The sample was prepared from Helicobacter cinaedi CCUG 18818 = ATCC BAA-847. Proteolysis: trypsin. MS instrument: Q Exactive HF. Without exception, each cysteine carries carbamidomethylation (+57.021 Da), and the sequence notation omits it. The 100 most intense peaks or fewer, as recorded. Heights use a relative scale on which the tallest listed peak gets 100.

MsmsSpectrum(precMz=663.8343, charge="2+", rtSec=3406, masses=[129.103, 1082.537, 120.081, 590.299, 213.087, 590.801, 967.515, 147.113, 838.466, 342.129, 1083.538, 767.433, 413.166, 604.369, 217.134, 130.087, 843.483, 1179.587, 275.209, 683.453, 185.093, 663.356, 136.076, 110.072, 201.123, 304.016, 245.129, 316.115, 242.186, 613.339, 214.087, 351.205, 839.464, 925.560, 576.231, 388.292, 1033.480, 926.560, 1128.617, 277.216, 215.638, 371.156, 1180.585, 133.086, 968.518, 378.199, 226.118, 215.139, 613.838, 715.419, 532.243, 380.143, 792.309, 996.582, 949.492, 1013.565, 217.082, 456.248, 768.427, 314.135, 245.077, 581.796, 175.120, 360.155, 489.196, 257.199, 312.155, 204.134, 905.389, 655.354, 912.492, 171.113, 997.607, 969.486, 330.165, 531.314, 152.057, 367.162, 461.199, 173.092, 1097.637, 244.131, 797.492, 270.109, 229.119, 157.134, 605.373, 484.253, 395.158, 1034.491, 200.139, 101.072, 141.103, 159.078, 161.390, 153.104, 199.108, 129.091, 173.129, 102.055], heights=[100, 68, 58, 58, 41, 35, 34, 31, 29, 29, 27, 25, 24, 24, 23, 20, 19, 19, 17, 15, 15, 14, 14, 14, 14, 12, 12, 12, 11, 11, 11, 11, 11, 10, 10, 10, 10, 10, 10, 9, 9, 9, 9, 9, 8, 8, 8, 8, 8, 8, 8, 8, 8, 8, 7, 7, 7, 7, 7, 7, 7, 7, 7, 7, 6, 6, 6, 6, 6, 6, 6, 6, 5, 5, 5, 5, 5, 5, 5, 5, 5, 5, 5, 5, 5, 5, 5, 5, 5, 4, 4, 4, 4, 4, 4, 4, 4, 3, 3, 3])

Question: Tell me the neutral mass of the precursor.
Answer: Neutral mass = 2 × (m/z − 1.00728) = 1325.654 Da.

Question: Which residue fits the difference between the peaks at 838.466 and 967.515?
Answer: The interval measures 129.049 and matches glutamate (E), residue mass 129.043.

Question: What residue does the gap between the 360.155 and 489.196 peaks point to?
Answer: The two peaks differ by 129.041; this matches glutamate (E), residue mass 129.043.

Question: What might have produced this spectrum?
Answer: FPDEAYSELKK (99%)

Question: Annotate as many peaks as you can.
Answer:
mz,ion
129.103,y1-H2O
1082.537,y9
120.081,imm. F
590.299,y10++
213.087,internal PD
590.801,y10++ isotope
967.515,y8
147.113,y1
838.466,y7
342.129,internal PDE
1083.538,y9 isotope
767.433,y6
413.166,internal PDEA
604.369,y5
217.134,a2
130.087,y1-NH3
1179.587,y10
275.209,y2
185.093,internal PD-CO
136.076,imm. Y
245.129,b2
316.115,internal DEA
242.186,internal LK
839.464,y7 isotope
576.231,internal PDEAY
388.292,y3
1180.585,y10 isotope
968.518,y8 isotope
380.143,internal YSE
792.309,b7-H2O
949.492,y8-H2O
217.082,internal SE
245.077,internal DE
581.796,y10-NH3++
360.155,b3
489.196,b4
257.199,y2-H2O
312.155,internal SEL-H2O
330.165,internal SEL
605.373,y5 isotope
484.253,y8++
102.055,imm. E

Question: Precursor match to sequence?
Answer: The expected m/z is 663.8324, making the error +2.8 ppm.